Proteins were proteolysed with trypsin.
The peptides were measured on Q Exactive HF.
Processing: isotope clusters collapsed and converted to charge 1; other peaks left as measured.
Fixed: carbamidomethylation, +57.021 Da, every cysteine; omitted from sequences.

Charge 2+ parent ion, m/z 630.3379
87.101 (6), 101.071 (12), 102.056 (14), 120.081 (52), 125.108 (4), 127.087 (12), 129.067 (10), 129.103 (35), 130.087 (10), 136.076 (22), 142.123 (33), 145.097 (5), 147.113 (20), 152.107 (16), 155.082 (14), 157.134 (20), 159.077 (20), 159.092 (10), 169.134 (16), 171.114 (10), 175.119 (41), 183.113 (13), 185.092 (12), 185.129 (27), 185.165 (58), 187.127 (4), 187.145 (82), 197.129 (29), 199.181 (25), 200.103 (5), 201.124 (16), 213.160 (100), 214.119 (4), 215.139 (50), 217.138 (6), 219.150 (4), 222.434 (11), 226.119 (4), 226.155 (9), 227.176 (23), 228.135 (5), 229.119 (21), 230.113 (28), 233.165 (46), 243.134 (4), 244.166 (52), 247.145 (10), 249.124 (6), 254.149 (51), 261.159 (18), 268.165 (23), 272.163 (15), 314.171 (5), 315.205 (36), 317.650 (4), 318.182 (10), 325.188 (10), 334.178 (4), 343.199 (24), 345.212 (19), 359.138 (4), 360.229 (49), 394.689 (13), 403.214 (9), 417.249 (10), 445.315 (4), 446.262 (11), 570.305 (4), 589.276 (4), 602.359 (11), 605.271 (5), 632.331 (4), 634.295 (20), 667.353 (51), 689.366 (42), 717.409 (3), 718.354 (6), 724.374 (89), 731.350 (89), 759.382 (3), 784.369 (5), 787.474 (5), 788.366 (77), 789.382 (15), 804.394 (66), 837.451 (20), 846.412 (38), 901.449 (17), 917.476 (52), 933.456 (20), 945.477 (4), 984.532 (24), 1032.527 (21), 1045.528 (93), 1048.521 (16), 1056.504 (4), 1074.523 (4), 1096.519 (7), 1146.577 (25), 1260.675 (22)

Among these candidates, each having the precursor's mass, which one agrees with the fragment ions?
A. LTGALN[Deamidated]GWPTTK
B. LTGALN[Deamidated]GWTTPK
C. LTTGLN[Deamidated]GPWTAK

The peptide is LTGALN[Deamidated]GWTTPK (B).

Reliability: high
Peak assignments:
mz,ion
147.113,y1+
244.166,y2+
345.212,y3+
446.262,y4+
632.331,y5+
689.366,y6+
804.394,y7+
917.476,y8+
1045.528,y10+
1146.577,y11+
215.139,b2+
272.163,b3+
343.199,b4+
129.103,y1-H2O+
130.087,y1-NH3+
226.155,y2-H2O+
197.129,b2-H2O+
254.149,b3-H2O+
325.188,b4-H2O+
1096.519,b11-NH3+
187.145,a2+
315.205,a4+
230.113,int(TGA)
359.138,int(N[Deamidated]GW)
159.092,W immonium